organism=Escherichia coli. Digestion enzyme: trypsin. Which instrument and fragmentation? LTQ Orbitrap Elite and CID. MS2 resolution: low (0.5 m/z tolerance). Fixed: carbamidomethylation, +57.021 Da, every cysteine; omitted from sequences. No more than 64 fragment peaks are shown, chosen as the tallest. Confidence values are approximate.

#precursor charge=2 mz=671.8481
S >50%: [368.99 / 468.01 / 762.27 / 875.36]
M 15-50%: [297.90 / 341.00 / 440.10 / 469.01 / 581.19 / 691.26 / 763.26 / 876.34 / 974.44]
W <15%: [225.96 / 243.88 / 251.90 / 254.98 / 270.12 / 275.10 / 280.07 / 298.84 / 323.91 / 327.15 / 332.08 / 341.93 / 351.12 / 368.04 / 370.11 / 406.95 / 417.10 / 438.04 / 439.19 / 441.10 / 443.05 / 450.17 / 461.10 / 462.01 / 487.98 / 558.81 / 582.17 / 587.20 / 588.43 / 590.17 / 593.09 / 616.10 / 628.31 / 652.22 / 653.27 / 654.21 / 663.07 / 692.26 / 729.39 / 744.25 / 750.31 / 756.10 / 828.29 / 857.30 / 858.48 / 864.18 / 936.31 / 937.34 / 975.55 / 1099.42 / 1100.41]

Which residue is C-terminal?
Lysine, i.e. K.

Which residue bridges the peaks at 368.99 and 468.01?
For a gap of 99.02, the match is valine (V), with residue mass 99.07.

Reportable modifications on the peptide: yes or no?
Yes - cyclisation to pyroglutamate on the N-terminus.

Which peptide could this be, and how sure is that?
(pyro)-QDAAVLATEEGKK
Certainty: 99%

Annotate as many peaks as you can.
270.12 is a3, 275.10 is y2, 280.07 is b3-H2O, 297.90 is b3, 332.08 is y3, 341.00 is a4, 351.12 is b4-H2O, 368.99 is b4, 370.11 is b4 isotope, 440.10 is a5, 443.05 is y4-H2O, 450.17 is b5-H2O, 461.10 is y4, 462.01 is y4 isotope, 468.01 is b5, 469.01 is b5 isotope, 558.81 is y11²⁺, 581.19 is b6, 582.17 is b6 isotope, 590.17 is y5, 652.22 is b7, 691.26 is y6, 692.26 is y6 isotope, 744.25 is y7-H2O, 762.27 is y7, 763.26 is y7 isotope, 857.30 is y8-H2O, 858.48 is y8-H2O isotope, 875.36 is y8, 876.34 is y8 isotope, 974.44 is y9, 975.55 is y9 isotope, 1099.42 is y11-NH3, 1100.41 is y11-NH3 isotope